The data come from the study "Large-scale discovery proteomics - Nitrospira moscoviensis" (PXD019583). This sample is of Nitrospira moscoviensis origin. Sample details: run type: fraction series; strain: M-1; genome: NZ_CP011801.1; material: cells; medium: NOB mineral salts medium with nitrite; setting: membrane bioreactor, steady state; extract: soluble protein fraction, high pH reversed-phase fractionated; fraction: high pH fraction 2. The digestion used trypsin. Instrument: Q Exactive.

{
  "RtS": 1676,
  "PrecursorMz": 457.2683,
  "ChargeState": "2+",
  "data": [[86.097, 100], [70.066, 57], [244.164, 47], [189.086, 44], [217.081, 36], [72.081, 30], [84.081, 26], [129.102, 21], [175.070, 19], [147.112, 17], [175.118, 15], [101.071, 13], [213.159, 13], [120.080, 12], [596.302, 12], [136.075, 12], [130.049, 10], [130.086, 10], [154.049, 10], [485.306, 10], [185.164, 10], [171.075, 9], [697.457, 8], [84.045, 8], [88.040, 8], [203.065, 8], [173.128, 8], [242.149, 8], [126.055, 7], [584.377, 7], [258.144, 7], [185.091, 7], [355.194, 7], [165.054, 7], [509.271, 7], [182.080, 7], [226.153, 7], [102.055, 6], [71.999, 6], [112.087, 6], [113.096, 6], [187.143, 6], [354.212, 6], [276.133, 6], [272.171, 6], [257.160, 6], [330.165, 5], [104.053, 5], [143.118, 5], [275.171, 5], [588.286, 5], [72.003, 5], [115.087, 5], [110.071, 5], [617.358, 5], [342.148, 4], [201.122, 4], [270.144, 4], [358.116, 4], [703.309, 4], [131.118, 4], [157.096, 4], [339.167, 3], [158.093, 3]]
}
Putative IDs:
1. SELVLQPK | 0.99
PTMs: none; Calculated monoisotopic mass: 912.5280 Da; Mass error: -6.5 ppm; Share of listed intensity explained: 64%; Bond coverage: 5 of 7; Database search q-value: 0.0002; Protein match: GmrSD restriction endonucleases N-terminal domain-containing protein (NITMOv2_1306, A0A0K2GA33); Measured neutral mass: 912.522 Da; Order not fixed by the main ion series: S1-E2, L5-Q6
Labelled peaks:
70.066,imm(P)
72.081,imm(V)
84.045,imm(E-H2O)
84.081,imm(K-NH3)
86.097,imm(L/I)
101.071,imm(Q)
102.055,imm(E)
129.102,y(1)-H2O
130.086,y(1)-NH3
147.112,y(1)
185.164,int(LV-CO)
189.086,a(2)
213.159,int(LV)
217.081,b(2)
226.153,y(2)-H2O
242.149,int(LQ)
244.164,y(2)
330.165,b(3)
354.212,y(3)-H2O
355.194,y(3)-NH3
485.306,y(4)
584.377,y(5)
697.457,y(6)